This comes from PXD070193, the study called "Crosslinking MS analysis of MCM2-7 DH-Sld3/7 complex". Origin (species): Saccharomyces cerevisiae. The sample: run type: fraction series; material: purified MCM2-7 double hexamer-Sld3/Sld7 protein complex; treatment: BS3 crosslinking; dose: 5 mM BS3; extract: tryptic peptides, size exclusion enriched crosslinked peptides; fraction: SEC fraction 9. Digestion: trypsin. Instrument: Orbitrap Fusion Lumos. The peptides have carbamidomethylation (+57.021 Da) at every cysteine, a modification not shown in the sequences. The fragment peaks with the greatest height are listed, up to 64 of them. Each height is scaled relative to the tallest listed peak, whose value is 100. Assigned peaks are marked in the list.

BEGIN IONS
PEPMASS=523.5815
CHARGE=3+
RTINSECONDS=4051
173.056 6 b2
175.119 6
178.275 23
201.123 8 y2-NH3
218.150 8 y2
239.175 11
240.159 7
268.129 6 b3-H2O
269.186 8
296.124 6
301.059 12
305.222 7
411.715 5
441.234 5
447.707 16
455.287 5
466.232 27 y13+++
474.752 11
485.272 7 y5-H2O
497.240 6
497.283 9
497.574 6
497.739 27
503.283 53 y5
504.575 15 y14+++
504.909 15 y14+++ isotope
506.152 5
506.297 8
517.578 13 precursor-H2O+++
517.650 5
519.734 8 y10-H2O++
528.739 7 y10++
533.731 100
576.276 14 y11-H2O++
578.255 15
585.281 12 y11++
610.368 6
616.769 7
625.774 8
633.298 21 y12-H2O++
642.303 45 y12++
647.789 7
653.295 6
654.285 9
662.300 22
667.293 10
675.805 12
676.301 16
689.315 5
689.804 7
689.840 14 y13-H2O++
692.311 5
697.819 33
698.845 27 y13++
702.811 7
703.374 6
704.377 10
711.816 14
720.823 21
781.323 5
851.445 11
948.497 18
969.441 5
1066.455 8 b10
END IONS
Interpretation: GDINILMVGDPSTAK and a calcium ion in place of two protons (+37.947 Da), position not fixed by the fragments
Confidence: 0.40
Other contenders: none
Measured neutral mass: 1567.723 Da